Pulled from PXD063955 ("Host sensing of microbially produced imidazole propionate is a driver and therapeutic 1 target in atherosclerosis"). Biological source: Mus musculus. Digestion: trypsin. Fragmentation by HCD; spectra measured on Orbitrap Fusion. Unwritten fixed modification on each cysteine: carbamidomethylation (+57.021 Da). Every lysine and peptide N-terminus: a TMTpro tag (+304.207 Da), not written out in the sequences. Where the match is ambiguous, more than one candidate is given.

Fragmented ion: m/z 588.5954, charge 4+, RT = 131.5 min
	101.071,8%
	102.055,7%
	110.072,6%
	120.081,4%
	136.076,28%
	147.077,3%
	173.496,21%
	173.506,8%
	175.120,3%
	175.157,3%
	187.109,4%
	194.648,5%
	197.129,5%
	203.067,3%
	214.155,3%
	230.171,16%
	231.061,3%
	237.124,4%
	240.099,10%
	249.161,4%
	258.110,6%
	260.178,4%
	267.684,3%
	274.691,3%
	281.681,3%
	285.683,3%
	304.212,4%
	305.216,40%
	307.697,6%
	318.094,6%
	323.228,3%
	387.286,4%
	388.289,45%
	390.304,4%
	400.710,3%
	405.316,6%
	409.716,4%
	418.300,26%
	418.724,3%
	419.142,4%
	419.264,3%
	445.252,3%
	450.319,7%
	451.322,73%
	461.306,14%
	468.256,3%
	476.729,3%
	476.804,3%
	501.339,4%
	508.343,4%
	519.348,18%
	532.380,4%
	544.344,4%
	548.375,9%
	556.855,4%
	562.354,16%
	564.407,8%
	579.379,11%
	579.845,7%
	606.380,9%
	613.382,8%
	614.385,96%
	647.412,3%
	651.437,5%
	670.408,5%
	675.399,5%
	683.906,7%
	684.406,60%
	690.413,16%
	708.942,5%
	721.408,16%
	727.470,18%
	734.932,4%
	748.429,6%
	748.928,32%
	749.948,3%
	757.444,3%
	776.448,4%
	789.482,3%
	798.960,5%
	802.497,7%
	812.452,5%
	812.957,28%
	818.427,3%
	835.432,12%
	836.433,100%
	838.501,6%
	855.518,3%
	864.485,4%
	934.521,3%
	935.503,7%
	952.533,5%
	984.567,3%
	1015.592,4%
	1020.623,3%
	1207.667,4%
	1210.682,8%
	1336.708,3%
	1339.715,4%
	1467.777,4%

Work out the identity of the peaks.
451.322: y1+ | 614.385: y2+ | 307.697: y2++ | 727.470: y3+ | 984.567: y5+ | 708.942: y6++ | 418.300: b1+ | 519.348: b2+ | 606.380: b3+ | 721.408: b4+ | 836.433: b5+ | 935.503: b6+ | 684.406: b7++ | 748.928: b8++ | 812.957: b9++ | 838.501: y4-NH3+ | 501.339: b2-H2O+ | 818.427: b5-H2O+ | 675.399: b7-H2O++ | 390.304: a1+ | 203.067: SD internal | 231.061: DD internal | 240.099: EQ-H2O internal | 258.110: EQ internal | 318.094: SDD internal | 419.142: TSDD internal | 532.380: VK internal | 544.344: KE-H2O internal | 562.354: KE internal | 690.413: KEQ internal | 776.448: DVKE internal | 789.482: VKEQ internal | 101.071: Q immonium | 102.055: E immonium | 136.076: Y immonium | 305.216: cleaved tag

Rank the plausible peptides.
#1 LTSDDVKEQIYK	99%

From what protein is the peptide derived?
Small ribosomal subunit protein uS15 (Rps13, P62301), residues 28 to 39.